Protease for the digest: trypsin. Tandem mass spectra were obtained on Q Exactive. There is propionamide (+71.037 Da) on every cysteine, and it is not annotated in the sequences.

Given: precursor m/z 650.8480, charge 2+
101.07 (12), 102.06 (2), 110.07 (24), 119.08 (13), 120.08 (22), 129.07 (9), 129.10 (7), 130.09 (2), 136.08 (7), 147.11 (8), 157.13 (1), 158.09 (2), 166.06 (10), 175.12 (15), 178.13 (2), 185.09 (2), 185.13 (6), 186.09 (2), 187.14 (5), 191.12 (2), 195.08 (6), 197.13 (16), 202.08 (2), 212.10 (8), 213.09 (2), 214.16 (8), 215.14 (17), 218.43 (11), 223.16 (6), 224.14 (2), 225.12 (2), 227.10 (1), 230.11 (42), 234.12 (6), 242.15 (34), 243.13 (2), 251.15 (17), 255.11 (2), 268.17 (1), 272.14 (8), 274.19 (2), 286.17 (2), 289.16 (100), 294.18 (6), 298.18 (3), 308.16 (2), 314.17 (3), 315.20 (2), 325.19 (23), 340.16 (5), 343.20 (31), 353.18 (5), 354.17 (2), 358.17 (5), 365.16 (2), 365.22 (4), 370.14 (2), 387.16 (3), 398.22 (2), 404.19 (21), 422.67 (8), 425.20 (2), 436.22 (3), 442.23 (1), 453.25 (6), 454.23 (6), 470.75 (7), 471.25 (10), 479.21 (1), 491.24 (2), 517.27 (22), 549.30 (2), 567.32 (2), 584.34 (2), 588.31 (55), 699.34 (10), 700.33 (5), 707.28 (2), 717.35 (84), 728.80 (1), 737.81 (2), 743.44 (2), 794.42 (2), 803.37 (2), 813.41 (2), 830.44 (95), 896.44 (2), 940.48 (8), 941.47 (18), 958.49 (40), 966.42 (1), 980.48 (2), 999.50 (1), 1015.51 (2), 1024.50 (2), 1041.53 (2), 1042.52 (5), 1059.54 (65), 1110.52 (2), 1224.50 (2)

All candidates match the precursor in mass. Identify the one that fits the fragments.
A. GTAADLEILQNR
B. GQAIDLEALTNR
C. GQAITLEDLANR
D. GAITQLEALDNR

Answer: D
In terms of matched b and y ions, the counts are 3 for A, 3 for B, 8 for C and 14 for D.

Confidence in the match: very strong
Peak labels:
a2+	101.07
immonium E	102.06
b2+	129.07
internal AI-CO	157.13
y1-NH3+	158.09
y1+	175.12
internal AI	185.13
internal IT-CO	187.14
internal IT-H2O	197.13
internal TQ-H2O	212.10
a3+	214.16
internal IT	215.14
b3-H2O+	224.14
internal LE-H2O	225.12
internal TQ	230.11
b3+	242.15
internal LE	243.13
internal AIT-H2O	268.17
y2-NH3+	272.14
internal AIT	286.17
y2+	289.16
internal LEA	314.17
a4+	315.20
b4-H2O+	325.19
b4+	343.20
y3-NH3+	387.16
y3+	404.19
internal QLEA	442.23
b5-H2O+	453.25
b5-NH3+	454.23
y8-H2O++	470.75
b5+	471.25
y4+	517.27
b6-NH3+	567.32
b6+	584.34
y5+	588.31
y6-H2O+	699.34
y6-NH3+	700.33
y6+	717.35
y7-NH3+	813.41
y7+	830.44
y8-H2O+	940.48
y8-NH3+	941.47
y8+	958.49
y9-H2O+	1041.53
y9-NH3+	1042.52
y9+	1059.54